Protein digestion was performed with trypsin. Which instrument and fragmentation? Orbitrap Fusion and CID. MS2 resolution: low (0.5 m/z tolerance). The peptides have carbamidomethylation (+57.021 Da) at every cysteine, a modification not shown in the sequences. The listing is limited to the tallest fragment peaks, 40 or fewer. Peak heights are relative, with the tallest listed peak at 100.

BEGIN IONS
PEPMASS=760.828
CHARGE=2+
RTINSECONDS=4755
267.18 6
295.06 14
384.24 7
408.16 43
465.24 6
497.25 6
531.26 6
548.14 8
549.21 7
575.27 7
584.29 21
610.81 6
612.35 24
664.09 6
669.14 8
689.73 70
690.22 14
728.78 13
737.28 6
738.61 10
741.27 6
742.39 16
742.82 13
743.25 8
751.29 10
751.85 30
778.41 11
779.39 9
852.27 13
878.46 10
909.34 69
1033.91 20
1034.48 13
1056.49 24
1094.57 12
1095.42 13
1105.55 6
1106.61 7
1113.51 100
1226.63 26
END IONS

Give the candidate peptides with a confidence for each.
1. M[+15.9949]FLGFGSTDESDAK (confidence 0.99)

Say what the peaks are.
549.21 [y5], 852.27 [y8], 909.34 [y9], 1056.49 [y10], 1113.51 [y11], 1226.63 [y12], 295.06 [b2], 408.16 [b3], 465.24 [b4], 612.35 [b5], 531.26 [y5-H2O], 1095.42 [y11-H2O], 267.18 [a2], 584.29 [a5], 751.85 [precursor-H2O²⁺]

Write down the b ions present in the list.
b2, b3, b4 and b5.